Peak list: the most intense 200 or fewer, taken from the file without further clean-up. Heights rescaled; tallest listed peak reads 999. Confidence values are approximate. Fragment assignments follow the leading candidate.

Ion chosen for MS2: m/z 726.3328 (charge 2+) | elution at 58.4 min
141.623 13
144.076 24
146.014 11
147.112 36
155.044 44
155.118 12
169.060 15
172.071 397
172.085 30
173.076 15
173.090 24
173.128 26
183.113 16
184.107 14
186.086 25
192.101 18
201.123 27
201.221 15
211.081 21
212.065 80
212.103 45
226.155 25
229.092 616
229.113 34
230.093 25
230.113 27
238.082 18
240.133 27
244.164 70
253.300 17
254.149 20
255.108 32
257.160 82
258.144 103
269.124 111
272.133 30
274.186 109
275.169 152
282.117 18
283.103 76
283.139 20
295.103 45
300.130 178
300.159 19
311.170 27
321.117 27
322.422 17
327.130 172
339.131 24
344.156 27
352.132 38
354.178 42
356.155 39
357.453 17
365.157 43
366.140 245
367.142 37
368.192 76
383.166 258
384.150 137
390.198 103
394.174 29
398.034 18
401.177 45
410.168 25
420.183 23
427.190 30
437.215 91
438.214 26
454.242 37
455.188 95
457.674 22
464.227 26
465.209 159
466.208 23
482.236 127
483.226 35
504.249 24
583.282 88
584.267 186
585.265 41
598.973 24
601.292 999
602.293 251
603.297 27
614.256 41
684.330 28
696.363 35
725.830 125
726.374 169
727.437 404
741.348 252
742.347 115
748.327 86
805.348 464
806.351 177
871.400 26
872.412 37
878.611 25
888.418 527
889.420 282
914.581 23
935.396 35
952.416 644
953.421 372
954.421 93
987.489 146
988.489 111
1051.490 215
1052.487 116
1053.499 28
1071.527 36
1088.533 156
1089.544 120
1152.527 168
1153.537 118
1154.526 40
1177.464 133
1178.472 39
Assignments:
- y1, 147.112
- y2, 275.169
- y3, 390.198
- y5, 601.292
- y6, 748.327
- y7, 805.348
- y8, 952.416
- y9, 1051.490
- y10, 1152.527
- b2, 172.071
- b3, 229.092
- b4, 300.130
- b5, 401.177
- y2-H2O, 257.160
- y2-NH3, 258.144
- y5-H2O, 583.282
- y5-NH3, 584.267
- y6-CH4SO, 684.330
- y7-CH4SO, 741.348
- y7-H2O^2, 394.174
- y8-CH4SO, 888.418
- y8-NH3, 935.396
- y9-CH4SO, 987.489
- y10-CH4SO, 1088.533
- b2-NH3, 155.044
- b3-H2O, 211.081
- b3-NH3, 212.065
- b4-H2O, 282.117
- b4-NH3, 283.103
- b5-H2O, 383.166
- b5-NH3, 384.150
- b6-H2O, 482.236
- a2, 144.076
- a4, 272.133
- internal-AT, 173.090
- internal-TV-CO, 173.128
- internal-TV-H2O, 183.113
- internal-PN-CO, 184.107
- internal-GGA, 186.086
- internal-TV, 201.123
- internal-PN, 212.103
- internal-GAT, 230.113
- internal-PND, 327.130
- internal-FGM(ox), 352.132
- internal-PNDQ, 455.188
- b2 13C, 173.076
- b3 13C, 230.093
- y5 13C, 602.293
- y5 13C2, 603.297
- y7-CH4SO 13C, 742.347
- y7 13C, 806.351
- y8-CH4SO 13C, 889.420
- y8 13C, 953.421
- y8 13C2, 954.421
- y9-CH4SO 13C, 988.489
- y9 13C, 1052.487
- y9 13C2, 1053.499
- y10-CH4SO 13C, 1089.544
- y10 13C, 1153.537
Candidate: NGGATVFGM(ox)PNDQK
Confidence: very strong
Modified residues: oxidation on M9
Formula: C60H94N18O22S
Calculated monoisotopic mass: 1450.6511 Da
Precursor mass error: -0.0 ppm
Explained intensity: 75%
Bonds covered: 11 of 13
Neutral mass: 1450.651 Da
Order not shown by the fragments: N1-G2, P10-N11

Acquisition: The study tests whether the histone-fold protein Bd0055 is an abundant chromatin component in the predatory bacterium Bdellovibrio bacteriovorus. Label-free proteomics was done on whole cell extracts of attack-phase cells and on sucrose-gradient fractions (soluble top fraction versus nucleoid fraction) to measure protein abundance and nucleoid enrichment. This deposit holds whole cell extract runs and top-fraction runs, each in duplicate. The sample: organism: Bdellovibrio bacteriovorus; material: cells; extract: whole cell extract; method: Q Exactive, HCD, 120 min gradient. Enzyme used for proteolysis: trypsin. Fragmentation was done with HCD.